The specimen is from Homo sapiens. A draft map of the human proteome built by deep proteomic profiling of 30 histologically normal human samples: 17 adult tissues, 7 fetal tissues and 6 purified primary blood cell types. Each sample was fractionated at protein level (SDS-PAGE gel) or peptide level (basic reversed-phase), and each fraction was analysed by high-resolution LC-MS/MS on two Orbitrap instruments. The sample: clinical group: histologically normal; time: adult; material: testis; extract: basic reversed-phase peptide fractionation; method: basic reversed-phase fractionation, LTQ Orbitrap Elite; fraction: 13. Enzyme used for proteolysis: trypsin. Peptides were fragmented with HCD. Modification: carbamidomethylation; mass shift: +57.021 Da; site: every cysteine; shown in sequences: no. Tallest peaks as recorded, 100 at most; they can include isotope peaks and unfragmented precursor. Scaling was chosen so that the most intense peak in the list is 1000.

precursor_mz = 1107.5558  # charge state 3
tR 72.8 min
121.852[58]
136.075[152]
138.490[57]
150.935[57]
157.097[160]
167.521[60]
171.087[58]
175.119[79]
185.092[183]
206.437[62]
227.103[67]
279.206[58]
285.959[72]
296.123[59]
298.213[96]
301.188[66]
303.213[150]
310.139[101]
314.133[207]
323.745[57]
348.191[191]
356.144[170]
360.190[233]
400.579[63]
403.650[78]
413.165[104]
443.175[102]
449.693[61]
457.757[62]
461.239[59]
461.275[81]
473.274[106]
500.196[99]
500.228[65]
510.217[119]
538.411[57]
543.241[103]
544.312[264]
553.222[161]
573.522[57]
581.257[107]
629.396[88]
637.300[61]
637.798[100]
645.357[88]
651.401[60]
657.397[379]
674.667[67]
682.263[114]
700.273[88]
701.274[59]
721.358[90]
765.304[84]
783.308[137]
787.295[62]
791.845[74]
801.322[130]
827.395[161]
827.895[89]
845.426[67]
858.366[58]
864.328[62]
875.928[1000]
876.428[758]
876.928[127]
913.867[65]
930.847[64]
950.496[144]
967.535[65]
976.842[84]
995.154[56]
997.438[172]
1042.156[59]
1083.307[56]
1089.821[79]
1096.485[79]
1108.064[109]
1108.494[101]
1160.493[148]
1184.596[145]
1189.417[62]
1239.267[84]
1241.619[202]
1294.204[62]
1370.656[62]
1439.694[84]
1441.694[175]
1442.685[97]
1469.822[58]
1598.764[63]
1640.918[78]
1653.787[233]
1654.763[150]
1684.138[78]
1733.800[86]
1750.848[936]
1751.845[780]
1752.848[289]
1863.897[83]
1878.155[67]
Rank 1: SPEEGAETPVYLALLPPDAEGPHGQFVSEKR
Conf.: 99%
Mods: none | Molecular formula: C148H226N38O49 | Calculated monoisotopic mass: 3319.6361 Da | Precursor mass error: +2.9 ppm | Share of listed intensity explained: 73% | Backbone bonds with an ion: 18 of 30 | Taxon: Homo sapiens | Order not shown by the fragments: S1-P2, A6-E7, P9-V10, L12-L14, P17-D18, P22-H23, G24-E29
Assigned peaks: 175.119 -> y1 +R; 303.213 -> y2 +K; 950.496 -> y8; 1184.596 -> y10 +PH; 1241.619 -> y11 +G; 1370.656 -> y12 +E; 1441.694 -> y13 +A; 721.358 -> y13++; 1653.787 -> y15 +PD; 827.395 -> y15++; 1750.848 -> y16 +P; 875.928 -> y16++; 1863.897 -> y17 +L; 185.092 -> b2 +SP; 314.133 -> b3 +E; 443.175 -> b4 +E; 500.196 -> b5 +G; 700.273 -> b7 +AE; 801.322 -> b8 +T; 997.438 -> b10 +PV; 1160.493 -> b11 +Y; 1733.800 -> y16-NH3; 296.123 -> b3-H2O; 553.222 -> b6-H2O; 682.263 -> b7-H2O; 783.308 -> b8-H2O; 1439.694 -> b14-H2O; 157.097 -> a2; 227.103 -> internal PE; 298.213 -> internal LAL; 310.139 -> internal PPD; 348.191 -> internal YLA; 356.144 -> internal PEE; 360.190 -> internal PVY; 413.165 -> internal PEEG; 461.239 -> internal TPVY; 461.275 -> internal YLAL; 473.274 -> internal PVYL; 510.217 -> internal PPDAE; 544.312 -> internal PVYLA; 657.397 -> internal PVYLAL; 136.075 -> Imm-Y; 701.274 -> b7 M+1; 827.895 -> y15++ M+1; 876.428 -> y16++ M+1; 876.928 -> y16++ M+2; 1442.685 -> y13 M+1; 1751.845 -> y16 M+1; 1752.848 -> y16 M+2